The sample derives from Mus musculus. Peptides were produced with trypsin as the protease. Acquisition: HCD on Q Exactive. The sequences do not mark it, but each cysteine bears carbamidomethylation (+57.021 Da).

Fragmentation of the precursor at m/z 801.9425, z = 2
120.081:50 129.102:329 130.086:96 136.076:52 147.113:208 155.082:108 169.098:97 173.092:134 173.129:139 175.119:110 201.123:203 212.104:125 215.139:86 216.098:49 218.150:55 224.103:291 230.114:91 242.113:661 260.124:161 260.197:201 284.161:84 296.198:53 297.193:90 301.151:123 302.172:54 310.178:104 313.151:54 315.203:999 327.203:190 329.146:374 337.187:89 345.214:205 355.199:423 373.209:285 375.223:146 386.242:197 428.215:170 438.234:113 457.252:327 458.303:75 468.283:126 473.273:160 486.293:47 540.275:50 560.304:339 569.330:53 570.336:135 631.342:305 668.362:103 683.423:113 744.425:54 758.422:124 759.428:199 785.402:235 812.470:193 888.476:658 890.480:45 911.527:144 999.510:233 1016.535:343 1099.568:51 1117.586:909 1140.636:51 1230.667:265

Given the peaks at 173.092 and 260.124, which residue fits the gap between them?
That is a gap of 87.032, so it matches serine (S) (residue mass 87.032).

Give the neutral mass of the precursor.
Evaluating 2 × (m/z − 1.00728) gives 1601.870 Da.

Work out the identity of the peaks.
m/z 129.102: y1-18
m/z 130.086: y1-17
m/z 147.113: y1
m/z 155.082: b2-18
m/z 169.098: internal AP
m/z 173.092: b2
m/z 201.123: y2-17
m/z 212.104: internal TQ-18
m/z 215.139: internal LT
m/z 216.098: internal QS
m/z 218.150: y2
m/z 230.114: internal TQ
m/z 242.113: b3-18
m/z 260.124: b3
m/z 284.161: internal TSL-18
m/z 297.193: y3-18
m/z 302.172: internal TSL
m/z 315.203: y3
m/z 345.214: a4
m/z 355.199: b4-18
m/z 373.209: b4
m/z 386.242: y4
m/z 468.283: b5-18
m/z 473.273: y5
m/z 486.293: b5
m/z 560.304: y6
m/z 569.330: b6-18
m/z 631.342: y7
m/z 744.425: y8
m/z 785.402: b8-17
m/z 888.476: y10
m/z 999.510: y11-17
m/z 1016.535: y11
m/z 1099.568: y12-18
m/z 1117.586: y12
m/z 1230.667: y13

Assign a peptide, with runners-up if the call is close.
ATSLLTQSGLASSAPAK
Conf.: very high

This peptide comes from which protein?
Ribosomal L1 domain-containing protein 1 (Rsl1d1, Q8BVY0), residues 309 to 325.

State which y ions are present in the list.
y1, y2, y3, y4, y5, y6, y7, y8, y10, y11, y12 and y13.

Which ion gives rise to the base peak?
m/z 315.203: y3, the last 3 residues (PAK), charge 1+.